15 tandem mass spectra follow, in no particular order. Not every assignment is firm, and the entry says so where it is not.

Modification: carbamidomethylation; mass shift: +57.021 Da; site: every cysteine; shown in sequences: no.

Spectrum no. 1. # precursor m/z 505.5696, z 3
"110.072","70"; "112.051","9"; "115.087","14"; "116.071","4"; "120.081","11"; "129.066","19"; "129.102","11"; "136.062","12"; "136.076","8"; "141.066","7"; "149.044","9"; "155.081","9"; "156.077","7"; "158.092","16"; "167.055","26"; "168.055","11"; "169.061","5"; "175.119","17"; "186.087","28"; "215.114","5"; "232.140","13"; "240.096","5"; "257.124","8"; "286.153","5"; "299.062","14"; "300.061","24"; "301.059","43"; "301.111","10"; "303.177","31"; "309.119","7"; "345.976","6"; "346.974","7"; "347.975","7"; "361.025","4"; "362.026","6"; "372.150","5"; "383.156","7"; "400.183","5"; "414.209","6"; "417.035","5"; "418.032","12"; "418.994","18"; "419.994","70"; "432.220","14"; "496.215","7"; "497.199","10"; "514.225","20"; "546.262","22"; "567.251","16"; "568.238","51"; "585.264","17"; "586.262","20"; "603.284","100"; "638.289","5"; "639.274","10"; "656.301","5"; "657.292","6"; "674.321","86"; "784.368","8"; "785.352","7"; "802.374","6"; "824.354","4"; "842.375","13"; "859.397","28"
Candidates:
  QGVDNAAGQAGNEAGR | high
PTMs: none
Mass error: +0.0 ppm
Matched intensity: 59%
Order not shown by the fragments: Q1-G2, V3-D4
Annotation:
175.119 → y(1)+
232.140 → y(2)+
303.177 → y(3)+
432.220 → y(4)+
546.262 → y(5)+
603.284 → y(6)+
674.321 → y(7)+
802.374 → y(8)+
859.397 → y(9)+
186.087 → b(2)+
400.183 → b(4)+
514.225 → b(5)+
585.264 → b(6)+
656.301 → b(7)+
215.114 → y(2)-NH3+
286.153 → y(3)-NH3+
414.209 → y(4)-H2O+
586.262 → y(6)-NH3+
657.292 → y(7)-NH3+
784.368 → y(8)-H2O+
785.352 → y(8)-NH3+
842.375 → y(9)-NH3+
169.061 → b(2)-NH3+
383.156 → b(4)-NH3+
496.215 → b(5)-H2O+
497.199 → b(5)-NH3+
567.251 → b(6)-H2O+
568.238 → b(6)-NH3+
638.289 → b(7)-H2O+
639.274 → b(7)-NH3+
824.354 → b(9)-NH3+
158.092 → a(2)+
129.066 → internal AG
257.124 → internal NAA
301.111 → internal DNA
372.150 → internal DNAA

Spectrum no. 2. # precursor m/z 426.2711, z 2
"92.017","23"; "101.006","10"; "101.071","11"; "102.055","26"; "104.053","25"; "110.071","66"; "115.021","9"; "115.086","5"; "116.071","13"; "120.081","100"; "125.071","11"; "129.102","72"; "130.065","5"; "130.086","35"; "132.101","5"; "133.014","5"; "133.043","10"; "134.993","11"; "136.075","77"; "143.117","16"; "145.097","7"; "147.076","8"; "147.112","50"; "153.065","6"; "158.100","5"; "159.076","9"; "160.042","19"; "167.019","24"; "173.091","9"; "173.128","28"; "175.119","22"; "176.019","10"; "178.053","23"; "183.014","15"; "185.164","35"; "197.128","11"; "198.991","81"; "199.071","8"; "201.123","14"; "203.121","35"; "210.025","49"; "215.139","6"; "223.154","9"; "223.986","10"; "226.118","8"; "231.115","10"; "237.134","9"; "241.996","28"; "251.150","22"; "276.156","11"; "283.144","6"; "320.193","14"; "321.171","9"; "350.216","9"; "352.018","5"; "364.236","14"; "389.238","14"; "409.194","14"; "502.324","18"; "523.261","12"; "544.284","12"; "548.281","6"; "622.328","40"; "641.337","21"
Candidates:
  IVHIIEK | medium
Annotation:
147.112 → y(1)+
276.156 → y(2)+
389.238 → y(3)+
502.324 → y(4)+
320.193 → y(5)++
350.216 → b(3)+
129.102 → y(1)-H2O+
130.086 → y(1)-NH3+
185.164 → a(2)+
102.055 → imm E
110.071 → imm H

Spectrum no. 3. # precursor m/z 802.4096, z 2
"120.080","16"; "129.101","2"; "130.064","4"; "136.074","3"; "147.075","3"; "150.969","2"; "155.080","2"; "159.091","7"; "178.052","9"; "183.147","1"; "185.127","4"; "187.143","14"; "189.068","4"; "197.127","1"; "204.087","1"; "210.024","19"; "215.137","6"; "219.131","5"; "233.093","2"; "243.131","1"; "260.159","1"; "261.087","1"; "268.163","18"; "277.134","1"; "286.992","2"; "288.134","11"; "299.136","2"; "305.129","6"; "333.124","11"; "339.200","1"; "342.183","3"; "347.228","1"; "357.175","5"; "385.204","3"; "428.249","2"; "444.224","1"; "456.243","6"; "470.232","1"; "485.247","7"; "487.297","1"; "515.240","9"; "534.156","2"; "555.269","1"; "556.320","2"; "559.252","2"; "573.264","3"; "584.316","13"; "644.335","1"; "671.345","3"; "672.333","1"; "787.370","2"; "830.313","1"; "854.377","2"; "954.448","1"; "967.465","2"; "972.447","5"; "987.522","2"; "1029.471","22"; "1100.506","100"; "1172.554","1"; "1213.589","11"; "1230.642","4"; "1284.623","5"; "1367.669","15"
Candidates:
  FVTHVSDWGALATIS | high
PTMs: none
Mass error: +0.3 ppm
Matched intensity: 61%
Order not shown by the fragments: F1-H4, D7-W8, I14-S15
Annotation:
219.131 → y(2)+
485.247 → b(4)+
584.316 → b(5)+
671.345 → b(6)+
972.447 → b(8)+
1029.471 → b(9)+
515.240 → b(9)++
1100.506 → b(10)+
1213.589 → b(11)+
1284.623 → b(12)+
954.448 → b(8)-H2O+
1367.669 → b(13)-H2O+
556.320 → a(5)+
185.127 → internal AL
187.143 → internal TI-CO
197.127 → internal TI-H2O
215.137 → internal TI
120.080 → imm F
159.091 → imm W

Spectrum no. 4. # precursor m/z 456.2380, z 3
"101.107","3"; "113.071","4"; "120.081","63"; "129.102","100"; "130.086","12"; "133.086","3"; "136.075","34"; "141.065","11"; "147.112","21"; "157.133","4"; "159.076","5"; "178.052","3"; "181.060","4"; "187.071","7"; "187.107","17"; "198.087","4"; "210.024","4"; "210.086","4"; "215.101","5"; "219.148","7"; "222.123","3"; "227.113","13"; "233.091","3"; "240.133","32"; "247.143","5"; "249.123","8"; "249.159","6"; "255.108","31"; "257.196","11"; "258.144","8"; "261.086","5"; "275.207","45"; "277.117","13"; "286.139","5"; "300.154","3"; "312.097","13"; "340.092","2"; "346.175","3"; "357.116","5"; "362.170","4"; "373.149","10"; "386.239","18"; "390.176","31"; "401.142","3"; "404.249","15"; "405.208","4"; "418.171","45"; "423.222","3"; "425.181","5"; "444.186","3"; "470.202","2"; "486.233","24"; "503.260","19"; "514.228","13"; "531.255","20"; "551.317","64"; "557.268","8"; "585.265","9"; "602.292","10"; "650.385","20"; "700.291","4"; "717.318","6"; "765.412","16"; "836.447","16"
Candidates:
  GT[Dehydrated]NYLADVFEKK | medium
Annotation:
147.112 → y(1)+
275.207 → y(2)+
404.249 → y(3)+
551.317 → y(4)+
650.385 → y(5)+
765.412 → y(6)+
836.447 → y(7)+
141.065 → b(2)+
255.108 → b(3)+
418.171 → b(4)+
531.255 → b(5)+
602.292 → b(6)+
717.318 → b(7)+
129.102 → y(1)-H2O+
130.086 → y(1)-NH3+
257.196 → y(2)-H2O+
386.239 → y(3)-H2O+
401.142 → b(4)-NH3+
514.228 → b(5)-NH3+
585.265 → b(6)-NH3+
700.291 → b(7)-NH3+
113.071 → a(2)+
227.113 → a(3)+
390.176 → a(4)+
503.260 → a(5)+
159.076 → internal AD-CO
187.071 → internal AD
187.107 → internal DV-CO
198.087 → internal T[Dehydrated]N
215.101 → internal DV
219.148 → internal VF-CO
240.133 → internal EK-H2O
247.143 → internal VF
249.123 → internal FE-CO
258.144 → internal EK
277.117 → internal FE
286.139 → internal ADV
300.154 → internal LAD
362.170 → internal DVF
101.107 → imm K
120.081 → imm F
136.075 → imm Y

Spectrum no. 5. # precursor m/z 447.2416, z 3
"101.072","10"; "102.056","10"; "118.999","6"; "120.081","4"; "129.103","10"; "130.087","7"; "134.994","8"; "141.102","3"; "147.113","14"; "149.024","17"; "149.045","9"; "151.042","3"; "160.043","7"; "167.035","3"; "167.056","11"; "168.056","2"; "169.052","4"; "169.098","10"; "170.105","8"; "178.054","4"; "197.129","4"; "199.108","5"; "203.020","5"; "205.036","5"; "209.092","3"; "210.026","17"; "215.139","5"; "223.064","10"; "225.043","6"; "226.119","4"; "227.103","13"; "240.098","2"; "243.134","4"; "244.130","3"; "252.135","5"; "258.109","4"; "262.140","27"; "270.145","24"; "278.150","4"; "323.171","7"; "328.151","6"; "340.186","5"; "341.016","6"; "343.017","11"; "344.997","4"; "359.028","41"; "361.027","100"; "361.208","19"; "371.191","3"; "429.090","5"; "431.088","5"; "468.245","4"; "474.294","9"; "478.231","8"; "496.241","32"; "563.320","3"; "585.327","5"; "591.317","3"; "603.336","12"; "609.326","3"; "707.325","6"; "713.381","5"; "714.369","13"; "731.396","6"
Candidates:
  PATPEIQEIVDK | high
PTMs: none
Mass error: -0.1 ppm
Matched intensity: 41%
Order not shown by the fragments: P1-A2, P4-E5
Annotation:
147.113 → y(1)+
262.140 → y(2)+
361.208 → y(3)+
474.294 → y(4)+
603.336 → y(5)+
731.396 → y(6)+
169.098 → b(2)+
270.145 → b(3)+
496.241 → b(5)+
609.326 → b(6)+
129.103 → y(1)-H2O+
130.087 → y(1)-NH3+
244.130 → y(2)-H2O+
585.327 → y(5)-H2O+
713.381 → y(6)-H2O+
714.369 → y(6)-NH3+
252.135 → b(3)-H2O+
478.231 → b(5)-H2O+
591.317 → b(6)-H2O+
141.102 → a(2)+
468.245 → a(5)+
328.151 → internal TPE
340.186 → internal PEI
371.191 → internal EIQ
101.072 → imm Q
102.056 → imm E

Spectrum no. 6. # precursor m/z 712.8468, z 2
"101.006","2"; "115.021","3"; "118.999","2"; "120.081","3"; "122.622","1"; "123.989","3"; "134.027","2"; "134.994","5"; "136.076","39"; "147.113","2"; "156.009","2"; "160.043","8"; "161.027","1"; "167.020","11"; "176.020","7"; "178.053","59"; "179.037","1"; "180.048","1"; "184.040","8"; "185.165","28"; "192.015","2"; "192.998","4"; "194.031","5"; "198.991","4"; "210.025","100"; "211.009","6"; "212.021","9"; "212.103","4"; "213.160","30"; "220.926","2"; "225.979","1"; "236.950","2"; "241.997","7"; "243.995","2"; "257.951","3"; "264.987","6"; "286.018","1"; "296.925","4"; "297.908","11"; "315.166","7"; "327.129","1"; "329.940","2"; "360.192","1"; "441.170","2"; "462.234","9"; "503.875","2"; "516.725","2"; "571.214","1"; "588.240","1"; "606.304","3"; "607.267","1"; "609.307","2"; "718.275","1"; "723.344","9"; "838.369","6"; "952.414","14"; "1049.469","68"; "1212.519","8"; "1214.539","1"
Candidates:
  VLYPNDNFFE[Dehydrated]GK | fairly high
PTMs: dehydration on E10
Mass error: +1.3 ppm
Matched intensity: 44%
Order not shown by the fragments: V1-L2, E10-G11
Annotation:
147.113 → y(1)+
315.166 → y(3)+
462.234 → y(4)+
609.307 → y(5)+
723.344 → y(6)+
838.369 → y(7)+
952.414 → y(8)+
1049.469 → y(9)+
1212.519 → y(10)+
213.160 → b(2)+
516.725 → y(9)-NH3++
185.165 → a(2)+
212.103 → internal PN
327.129 → internal PND
441.170 → internal PNDN
588.240 → internal PNDNF
120.081 → imm F
136.076 → imm Y

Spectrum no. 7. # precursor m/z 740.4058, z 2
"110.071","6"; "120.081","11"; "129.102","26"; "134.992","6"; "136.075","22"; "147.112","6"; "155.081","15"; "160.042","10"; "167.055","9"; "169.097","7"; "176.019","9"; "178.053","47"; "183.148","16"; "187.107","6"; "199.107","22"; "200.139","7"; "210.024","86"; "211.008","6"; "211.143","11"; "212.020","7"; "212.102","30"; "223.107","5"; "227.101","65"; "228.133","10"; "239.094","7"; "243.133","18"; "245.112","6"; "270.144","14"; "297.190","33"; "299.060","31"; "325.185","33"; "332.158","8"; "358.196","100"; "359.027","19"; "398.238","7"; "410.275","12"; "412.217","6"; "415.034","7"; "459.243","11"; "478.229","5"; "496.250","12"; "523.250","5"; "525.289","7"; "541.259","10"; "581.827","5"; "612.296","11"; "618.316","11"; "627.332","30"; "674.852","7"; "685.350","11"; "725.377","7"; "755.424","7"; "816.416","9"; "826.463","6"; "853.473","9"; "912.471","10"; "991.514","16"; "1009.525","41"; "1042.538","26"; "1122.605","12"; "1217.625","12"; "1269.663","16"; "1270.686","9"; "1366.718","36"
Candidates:
  IPGGLSEAKPATPEI | high
PTMs: none
Mass error: -0.7 ppm
Matched intensity: 42%
Order not shown by the fragments: S6-E7, P10-A11, P13-E14
Annotation:
358.196 → y(3)+
459.243 → y(4)+
627.332 → y(6)+
755.424 → y(7)+
826.463 → y(8)+
1042.538 → y(10)+
1269.663 → y(13)+
1366.718 → y(14)+
211.143 → b(2)+
325.185 → b(4)+
725.377 → b(8)+
853.473 → b(9)+
1122.605 → b(12)+
674.852 → b(14)++
243.133 → y(2)-H2O+
183.148 → a(2)+
297.190 → a(4)+
212.102 → internal PGG
228.133 → internal GGL
270.144 → internal PAT
398.238 → internal KPAT
412.217 → internal PGGLS
541.259 → internal PGGLSE

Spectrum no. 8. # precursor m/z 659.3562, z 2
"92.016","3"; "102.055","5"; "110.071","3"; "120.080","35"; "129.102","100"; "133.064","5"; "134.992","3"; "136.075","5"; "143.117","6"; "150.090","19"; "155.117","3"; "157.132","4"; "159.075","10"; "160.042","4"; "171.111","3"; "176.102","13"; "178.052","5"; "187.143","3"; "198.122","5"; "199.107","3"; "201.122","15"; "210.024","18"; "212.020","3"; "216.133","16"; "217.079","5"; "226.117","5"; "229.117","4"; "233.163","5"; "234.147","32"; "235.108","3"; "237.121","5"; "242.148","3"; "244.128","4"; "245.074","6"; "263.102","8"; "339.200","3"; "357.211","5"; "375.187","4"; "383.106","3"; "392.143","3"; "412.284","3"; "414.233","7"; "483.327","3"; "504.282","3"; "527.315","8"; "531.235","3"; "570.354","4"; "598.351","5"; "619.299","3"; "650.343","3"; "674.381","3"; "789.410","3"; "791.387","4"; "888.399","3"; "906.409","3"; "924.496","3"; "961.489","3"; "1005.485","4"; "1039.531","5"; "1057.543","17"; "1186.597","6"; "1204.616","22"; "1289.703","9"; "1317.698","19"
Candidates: none found

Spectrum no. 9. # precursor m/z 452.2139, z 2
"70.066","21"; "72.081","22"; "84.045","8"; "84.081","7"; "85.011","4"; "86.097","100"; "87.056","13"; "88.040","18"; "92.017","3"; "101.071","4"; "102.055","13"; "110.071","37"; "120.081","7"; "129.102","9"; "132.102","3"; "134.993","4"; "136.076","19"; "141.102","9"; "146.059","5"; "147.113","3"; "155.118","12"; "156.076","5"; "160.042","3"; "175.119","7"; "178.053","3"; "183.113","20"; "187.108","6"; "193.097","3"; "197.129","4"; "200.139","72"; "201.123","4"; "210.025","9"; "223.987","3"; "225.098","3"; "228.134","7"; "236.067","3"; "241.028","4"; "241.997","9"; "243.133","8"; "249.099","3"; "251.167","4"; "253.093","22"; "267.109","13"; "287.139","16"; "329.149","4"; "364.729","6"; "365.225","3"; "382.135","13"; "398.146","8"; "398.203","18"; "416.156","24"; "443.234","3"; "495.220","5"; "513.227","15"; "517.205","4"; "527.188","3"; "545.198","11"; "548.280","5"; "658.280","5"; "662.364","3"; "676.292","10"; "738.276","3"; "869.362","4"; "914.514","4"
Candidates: none found

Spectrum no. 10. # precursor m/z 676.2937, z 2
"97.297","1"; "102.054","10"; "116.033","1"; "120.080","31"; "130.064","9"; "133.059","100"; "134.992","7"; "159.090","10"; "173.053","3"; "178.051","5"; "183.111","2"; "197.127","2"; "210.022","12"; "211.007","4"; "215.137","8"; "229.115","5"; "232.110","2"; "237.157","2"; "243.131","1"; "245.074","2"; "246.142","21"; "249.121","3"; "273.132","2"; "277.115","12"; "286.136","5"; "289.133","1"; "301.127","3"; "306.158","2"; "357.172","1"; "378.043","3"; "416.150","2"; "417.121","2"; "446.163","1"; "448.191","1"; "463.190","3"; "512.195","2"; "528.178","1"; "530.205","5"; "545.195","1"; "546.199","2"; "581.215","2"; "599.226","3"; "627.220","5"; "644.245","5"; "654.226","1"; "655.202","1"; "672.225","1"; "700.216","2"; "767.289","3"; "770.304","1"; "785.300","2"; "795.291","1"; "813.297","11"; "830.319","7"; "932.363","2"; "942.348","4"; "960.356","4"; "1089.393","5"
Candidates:
  LGDEDNWFEIN | high
PTMs: none
Mass error: +0.0 ppm
Matched intensity: 78%
Order not shown by the fragments: L1-D3, E4-D5, F8-E9
Annotation:
133.059 → y(1)+
246.142 → y(2)+
286.136 → b(3)+
530.205 → b(5)+
644.245 → b(6)+
830.319 → b(7)+
116.033 → y(1)-NH3+
229.115 → y(2)-NH3+
357.172 → y(3)-H2O+
512.195 → b(5)-H2O+
627.220 → b(6)-NH3+
813.297 → b(7)-NH3+
960.356 → b(8)-NH3+
1089.393 → b(9)-NH3+
173.053 → internal GD
215.137 → internal EI-CO
243.131 → internal EI
245.074 → internal DE
249.121 → internal FE-CO
273.132 → internal NW-CO
277.115 → internal FE
301.127 → internal NW
416.150 → internal DNW
417.121 → internal GDED
448.191 → internal NWF
463.190 → internal WFE
545.195 → internal EDNW
102.054 → imm E
120.080 → imm F
159.090 → imm W

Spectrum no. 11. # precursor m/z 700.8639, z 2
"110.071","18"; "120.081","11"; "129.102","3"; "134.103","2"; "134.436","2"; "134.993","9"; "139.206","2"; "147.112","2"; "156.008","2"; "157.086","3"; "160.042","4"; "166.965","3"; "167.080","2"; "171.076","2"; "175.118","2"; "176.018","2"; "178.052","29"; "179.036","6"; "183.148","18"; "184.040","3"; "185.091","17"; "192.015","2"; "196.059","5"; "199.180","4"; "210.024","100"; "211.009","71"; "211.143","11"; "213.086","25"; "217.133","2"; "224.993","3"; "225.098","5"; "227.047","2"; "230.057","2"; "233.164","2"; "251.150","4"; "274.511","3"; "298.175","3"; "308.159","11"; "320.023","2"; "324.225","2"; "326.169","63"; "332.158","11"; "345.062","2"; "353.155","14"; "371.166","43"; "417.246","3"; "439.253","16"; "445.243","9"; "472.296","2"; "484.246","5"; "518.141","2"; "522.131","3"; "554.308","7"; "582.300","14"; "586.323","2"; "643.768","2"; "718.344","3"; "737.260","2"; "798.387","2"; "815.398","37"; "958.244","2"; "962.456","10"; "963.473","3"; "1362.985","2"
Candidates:
  DPILFPSFIHSQ | high
PTMs: none
Mass error: -0.3 ppm
Matched intensity: 53%
Order not shown by the fragments: D1-P2, S7-F8, H10-Q12
Annotation:
371.166 → y(3)+
484.246 → y(4)+
718.344 → y(6)+
815.398 → y(7)+
962.456 → y(8)+
213.086 → b(2)+
326.169 → b(3)+
439.253 → b(4)+
586.323 → b(5)+
353.155 → y(3)-H2O+
798.387 → y(7)-NH3+
308.159 → b(3)-H2O+
185.091 → a(2)+
298.175 → a(3)+
183.148 → internal PI-CO
211.143 → internal PI
225.098 → internal HS
251.150 → internal IH
324.225 → internal PIL
332.158 → internal FPS
445.243 → internal LFPS
582.300 → internal PSFIH
110.071 → imm H
120.081 → imm F

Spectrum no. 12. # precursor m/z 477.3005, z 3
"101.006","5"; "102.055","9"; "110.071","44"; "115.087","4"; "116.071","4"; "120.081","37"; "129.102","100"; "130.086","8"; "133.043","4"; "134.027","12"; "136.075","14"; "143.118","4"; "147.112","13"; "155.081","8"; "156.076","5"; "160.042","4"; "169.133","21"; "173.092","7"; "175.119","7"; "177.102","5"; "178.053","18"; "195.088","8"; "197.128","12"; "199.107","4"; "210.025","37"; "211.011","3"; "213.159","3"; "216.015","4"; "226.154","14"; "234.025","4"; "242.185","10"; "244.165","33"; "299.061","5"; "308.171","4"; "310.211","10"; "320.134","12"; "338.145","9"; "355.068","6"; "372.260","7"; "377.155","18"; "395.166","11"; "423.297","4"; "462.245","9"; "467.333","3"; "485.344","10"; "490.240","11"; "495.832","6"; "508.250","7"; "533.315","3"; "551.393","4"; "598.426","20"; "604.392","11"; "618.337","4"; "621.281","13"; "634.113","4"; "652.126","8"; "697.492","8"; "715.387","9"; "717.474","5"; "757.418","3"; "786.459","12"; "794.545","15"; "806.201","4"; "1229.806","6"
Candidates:
  EAHGLKPVILKPK | high
PTMs: none
Mass error: -1.4 ppm
Matched intensity: 55%
Order not shown by the fragments: E1-A2
Annotation:
147.112 → y(1)+
244.165 → y(2)+
372.260 → y(3)+
485.344 → y(4)+
598.426 → y(5)+
697.492 → y(6)+
794.545 → y(7)+
1229.806 → y(11)+
338.145 → b(3)+
395.166 → b(4)+
508.250 → b(5)+
129.102 → y(1)-H2O+
130.086 → y(1)-NH3+
226.154 → y(2)-H2O+
467.333 → y(4)-H2O+
320.134 → b(3)-H2O+
377.155 → b(4)-H2O+
490.240 → b(5)-H2O+
618.337 → b(6)-H2O+
715.387 → b(7)-H2O+
102.055 → a(1)+
173.092 → a(2)+
308.171 → internal HGL
310.211 → internal PVI
423.297 → internal PVIL
551.393 → internal PVILK
110.071 → imm H

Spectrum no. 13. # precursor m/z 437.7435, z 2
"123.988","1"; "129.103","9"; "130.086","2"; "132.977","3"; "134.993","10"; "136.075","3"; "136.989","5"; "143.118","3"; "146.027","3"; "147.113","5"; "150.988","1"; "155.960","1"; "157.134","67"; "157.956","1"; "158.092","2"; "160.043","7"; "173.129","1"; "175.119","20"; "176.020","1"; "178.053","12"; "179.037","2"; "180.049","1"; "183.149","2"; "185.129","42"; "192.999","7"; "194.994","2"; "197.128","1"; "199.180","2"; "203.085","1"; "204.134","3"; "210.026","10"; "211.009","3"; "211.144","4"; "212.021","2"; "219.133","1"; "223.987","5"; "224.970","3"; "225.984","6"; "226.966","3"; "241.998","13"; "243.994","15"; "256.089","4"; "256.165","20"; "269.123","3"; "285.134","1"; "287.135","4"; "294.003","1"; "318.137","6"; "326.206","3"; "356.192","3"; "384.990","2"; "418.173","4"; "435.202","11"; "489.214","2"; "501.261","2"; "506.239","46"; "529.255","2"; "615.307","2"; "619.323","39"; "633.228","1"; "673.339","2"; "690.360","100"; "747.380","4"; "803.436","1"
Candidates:
  ALWSLER | low
Annotation:
175.119 → y(1)+
690.360 → y(5)+
803.436 → y(6)+
185.129 → b(2)+
158.092 → y(1)-NH3+
287.135 → y(2)-NH3+
673.339 → y(5)-NH3+
157.134 → a(2)+

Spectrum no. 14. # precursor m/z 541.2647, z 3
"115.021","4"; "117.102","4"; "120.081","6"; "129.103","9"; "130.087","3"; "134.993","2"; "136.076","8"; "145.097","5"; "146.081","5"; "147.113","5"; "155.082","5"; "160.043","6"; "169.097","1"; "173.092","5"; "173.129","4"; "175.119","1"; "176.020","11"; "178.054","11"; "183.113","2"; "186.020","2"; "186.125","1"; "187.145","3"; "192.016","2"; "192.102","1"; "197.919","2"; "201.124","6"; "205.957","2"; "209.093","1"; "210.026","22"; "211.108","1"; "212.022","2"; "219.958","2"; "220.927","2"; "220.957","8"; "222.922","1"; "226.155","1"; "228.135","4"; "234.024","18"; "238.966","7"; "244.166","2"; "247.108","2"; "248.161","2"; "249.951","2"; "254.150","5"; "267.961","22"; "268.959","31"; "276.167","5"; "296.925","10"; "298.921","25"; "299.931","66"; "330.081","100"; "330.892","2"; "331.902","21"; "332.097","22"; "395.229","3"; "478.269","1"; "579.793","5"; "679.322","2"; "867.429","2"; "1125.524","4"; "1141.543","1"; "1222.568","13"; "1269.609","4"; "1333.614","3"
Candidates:
  ATVQPGQNFHM[Oxidation]FTK | fairly high
PTMs: oxidation on M11
Mass error: +0.3 ppm
Matched intensity: 14%
Order not shown by the fragments: A1-T2, V3-Q4, G6-F9, H10-M11
Annotation:
147.113 → y(1)+
248.161 → y(2)+
395.229 → y(3)+
679.322 → y(5)+
1125.524 → y(9)+
1222.568 → y(10)+
173.092 → b(2)+
129.103 → y(1)-H2O+
130.087 → y(1)-NH3+
478.269 → y(4)-CH4SO+
1333.614 → y(11)-NH3+
155.082 → b(2)-H2O+
254.150 → b(3)-H2O+
145.097 → a(2)+
244.166 → a(3)+
120.081 → imm F

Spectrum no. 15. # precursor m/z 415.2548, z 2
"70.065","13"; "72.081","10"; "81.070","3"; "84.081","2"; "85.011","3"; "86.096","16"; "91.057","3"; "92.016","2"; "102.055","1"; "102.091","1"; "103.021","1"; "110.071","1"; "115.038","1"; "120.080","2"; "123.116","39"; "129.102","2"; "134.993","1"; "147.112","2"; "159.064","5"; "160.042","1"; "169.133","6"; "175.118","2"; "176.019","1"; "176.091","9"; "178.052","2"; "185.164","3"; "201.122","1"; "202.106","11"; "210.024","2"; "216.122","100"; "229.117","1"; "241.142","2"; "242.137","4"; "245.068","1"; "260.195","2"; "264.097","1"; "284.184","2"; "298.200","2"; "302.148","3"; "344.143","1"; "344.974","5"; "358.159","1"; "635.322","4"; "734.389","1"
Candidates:
  VQ[Deamidated]EVLLK | very low
Annotation:
147.112 → y(1)+
260.195 → y(2)+
229.117 → b(2)+
358.159 → b(3)+
129.102 → y(1)-H2O+
201.122 → a(2)+
72.081 → imm V
84.081 → imm K-NH3
86.096 → imm L/I
102.055 → imm E

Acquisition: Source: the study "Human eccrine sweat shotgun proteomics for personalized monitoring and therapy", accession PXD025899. Species sampled: Homo sapiens. Protease for the digest: trypsin. The instrument used was Q Exactive Plus. Fragment peaks have been charge-reduced to 1+ wherever their charge could be determined.